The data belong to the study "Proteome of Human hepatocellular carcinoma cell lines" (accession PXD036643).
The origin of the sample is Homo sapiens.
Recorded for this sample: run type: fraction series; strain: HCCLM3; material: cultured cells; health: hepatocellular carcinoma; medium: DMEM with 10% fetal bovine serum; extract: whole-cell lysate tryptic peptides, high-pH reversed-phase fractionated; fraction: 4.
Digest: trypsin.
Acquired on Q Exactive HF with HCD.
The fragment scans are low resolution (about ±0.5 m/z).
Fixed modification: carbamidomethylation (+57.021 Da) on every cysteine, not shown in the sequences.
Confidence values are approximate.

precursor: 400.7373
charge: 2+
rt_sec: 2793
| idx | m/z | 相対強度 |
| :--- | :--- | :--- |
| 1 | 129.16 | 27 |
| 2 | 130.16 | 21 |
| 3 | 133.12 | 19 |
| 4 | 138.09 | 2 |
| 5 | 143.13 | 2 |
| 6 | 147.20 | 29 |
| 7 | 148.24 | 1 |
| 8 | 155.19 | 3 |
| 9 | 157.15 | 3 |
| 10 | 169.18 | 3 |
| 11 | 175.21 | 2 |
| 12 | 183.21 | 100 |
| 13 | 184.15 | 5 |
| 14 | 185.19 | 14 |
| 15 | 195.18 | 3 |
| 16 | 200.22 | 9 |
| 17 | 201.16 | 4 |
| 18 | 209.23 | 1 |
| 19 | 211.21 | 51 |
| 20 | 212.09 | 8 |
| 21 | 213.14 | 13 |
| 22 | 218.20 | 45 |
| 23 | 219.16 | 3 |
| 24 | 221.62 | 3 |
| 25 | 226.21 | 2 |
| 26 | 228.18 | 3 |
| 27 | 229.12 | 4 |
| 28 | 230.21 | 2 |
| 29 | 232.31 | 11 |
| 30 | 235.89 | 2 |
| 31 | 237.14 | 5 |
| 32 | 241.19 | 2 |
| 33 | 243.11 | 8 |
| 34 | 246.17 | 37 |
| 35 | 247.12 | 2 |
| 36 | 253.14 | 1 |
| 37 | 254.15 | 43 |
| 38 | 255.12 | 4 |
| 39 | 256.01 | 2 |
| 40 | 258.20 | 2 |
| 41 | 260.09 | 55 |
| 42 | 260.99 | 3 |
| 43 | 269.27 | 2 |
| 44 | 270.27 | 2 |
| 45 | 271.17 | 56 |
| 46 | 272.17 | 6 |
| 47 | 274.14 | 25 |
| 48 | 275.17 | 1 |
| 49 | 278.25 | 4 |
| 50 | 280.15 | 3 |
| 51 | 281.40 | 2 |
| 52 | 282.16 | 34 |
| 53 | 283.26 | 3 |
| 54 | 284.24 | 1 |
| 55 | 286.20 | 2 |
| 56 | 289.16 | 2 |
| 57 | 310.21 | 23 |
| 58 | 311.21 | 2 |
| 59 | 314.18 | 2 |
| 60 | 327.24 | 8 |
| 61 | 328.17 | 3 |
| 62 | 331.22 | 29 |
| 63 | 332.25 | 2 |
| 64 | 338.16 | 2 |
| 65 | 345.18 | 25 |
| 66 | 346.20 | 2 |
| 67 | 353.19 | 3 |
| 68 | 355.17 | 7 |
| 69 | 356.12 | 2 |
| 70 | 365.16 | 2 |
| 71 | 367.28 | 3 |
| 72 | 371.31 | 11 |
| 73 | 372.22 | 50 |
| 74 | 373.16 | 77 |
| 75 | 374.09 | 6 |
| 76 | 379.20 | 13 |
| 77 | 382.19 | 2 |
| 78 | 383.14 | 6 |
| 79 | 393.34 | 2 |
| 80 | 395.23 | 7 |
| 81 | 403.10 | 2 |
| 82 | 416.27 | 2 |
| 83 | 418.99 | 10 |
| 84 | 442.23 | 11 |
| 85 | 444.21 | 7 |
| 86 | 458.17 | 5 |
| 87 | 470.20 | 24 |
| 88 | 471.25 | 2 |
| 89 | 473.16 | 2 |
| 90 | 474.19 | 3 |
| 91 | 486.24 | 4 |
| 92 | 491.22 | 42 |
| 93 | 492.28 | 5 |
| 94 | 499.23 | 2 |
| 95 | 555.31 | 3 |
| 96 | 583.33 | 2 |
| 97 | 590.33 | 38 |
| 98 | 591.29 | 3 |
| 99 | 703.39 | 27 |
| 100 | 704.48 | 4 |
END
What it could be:
* AFPGPLAK (favoured)
* VCIPALK (outside chance)
More than one peptide fits the precursor and some of the fragments.
Measured neutral mass: 799.460 Da
Peak assignments for the first candidate:
129.16  y1-H2O
147.20  y1
200.22  y2-H2O
218.20  y2
331.22  y3
345.18  a4
355.17  b4-H2O
356.12  b4-H2O isotope
373.16  b4
374.09  b4 isotope
442.23  a5
470.20  b5
471.25  b5 isotope
583.33  b6